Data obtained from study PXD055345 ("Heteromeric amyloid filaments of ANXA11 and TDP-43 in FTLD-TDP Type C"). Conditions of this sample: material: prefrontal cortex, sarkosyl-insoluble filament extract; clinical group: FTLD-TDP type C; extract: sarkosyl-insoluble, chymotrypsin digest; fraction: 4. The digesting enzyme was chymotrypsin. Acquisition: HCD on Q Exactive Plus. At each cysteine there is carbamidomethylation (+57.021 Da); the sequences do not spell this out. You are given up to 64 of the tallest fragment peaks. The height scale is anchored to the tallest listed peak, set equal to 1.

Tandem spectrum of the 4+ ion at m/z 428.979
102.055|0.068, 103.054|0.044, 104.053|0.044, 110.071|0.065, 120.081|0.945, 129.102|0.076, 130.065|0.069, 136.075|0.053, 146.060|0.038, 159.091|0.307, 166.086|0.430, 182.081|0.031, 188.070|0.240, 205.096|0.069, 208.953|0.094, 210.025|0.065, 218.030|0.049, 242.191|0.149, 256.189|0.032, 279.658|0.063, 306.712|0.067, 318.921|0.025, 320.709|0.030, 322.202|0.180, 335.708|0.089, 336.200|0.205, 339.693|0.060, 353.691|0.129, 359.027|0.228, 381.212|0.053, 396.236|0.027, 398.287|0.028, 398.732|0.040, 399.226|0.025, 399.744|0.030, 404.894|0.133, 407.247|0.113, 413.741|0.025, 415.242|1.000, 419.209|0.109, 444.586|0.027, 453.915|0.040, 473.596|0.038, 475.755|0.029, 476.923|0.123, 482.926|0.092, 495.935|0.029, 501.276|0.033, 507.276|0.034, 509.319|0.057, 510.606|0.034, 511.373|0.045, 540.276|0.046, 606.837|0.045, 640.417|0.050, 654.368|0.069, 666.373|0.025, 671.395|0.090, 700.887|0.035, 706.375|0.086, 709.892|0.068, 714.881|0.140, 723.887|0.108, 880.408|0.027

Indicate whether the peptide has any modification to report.
No, nothing to report.

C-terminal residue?
Phenylalanine (F).

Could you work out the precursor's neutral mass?
The calculation (m/z − 1.00728) × 4 returns 1711.887 Da.

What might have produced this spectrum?
RKLLEGEETRFSTF, probability 99%

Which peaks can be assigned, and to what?
166.086: y1
398.287: b3
511.373: b4
256.189: b4++
640.417: b5
320.709: b5++
413.741: b7++
606.837: b10++
404.894: b10+++
453.915: b11+++
723.887: b12++
482.926: b12+++
714.881: b12-H2O++
102.055: Imm-E
120.081: Imm-F

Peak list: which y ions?
y1.

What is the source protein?
Neurofilament medium polypeptide (NEFM, P07197), residues 402 to 415.

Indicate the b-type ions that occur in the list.
b3, b4, b5, b7, b10, b11 and b12.

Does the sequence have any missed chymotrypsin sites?
The peptide has 3, after L3, L4 and F11.